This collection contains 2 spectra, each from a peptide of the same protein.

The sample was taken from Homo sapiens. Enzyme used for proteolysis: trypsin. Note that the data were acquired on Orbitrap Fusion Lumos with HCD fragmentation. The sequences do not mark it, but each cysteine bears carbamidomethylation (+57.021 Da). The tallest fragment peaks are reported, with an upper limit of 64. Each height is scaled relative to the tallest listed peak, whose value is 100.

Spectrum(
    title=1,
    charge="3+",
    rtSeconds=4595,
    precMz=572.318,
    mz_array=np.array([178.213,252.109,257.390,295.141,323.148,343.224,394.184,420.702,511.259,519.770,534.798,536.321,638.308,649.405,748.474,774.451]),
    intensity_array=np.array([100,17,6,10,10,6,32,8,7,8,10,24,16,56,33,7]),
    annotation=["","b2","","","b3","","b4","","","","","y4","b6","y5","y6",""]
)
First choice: NHAAPFSK(gg)VLTFLR
Confidence: 99%

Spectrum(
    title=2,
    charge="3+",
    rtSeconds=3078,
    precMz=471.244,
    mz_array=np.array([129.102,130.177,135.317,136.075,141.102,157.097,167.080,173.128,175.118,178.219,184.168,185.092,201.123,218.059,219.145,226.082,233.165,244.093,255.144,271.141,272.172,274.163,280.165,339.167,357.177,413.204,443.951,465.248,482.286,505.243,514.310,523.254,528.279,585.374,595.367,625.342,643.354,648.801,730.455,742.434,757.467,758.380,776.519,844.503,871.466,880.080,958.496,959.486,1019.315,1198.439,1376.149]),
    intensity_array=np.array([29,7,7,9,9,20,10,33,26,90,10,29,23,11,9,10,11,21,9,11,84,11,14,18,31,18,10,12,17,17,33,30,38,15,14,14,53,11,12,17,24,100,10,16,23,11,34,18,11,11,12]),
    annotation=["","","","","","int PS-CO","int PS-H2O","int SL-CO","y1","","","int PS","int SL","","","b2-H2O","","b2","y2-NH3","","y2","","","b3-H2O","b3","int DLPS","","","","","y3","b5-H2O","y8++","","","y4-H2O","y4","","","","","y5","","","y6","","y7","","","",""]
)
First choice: QDLPSLDEK(gg)PR
Confidence: 99%

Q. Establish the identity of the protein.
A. Heat shock protein 105 kDa (HSPH1, Q92598).

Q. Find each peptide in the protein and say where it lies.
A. QDLPSLDEKPR (186-196), NHAAPFSKVLTFLR (423-436).

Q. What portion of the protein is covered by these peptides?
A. Of the 858 residues in the protein, the peptides cover 25, or 3%.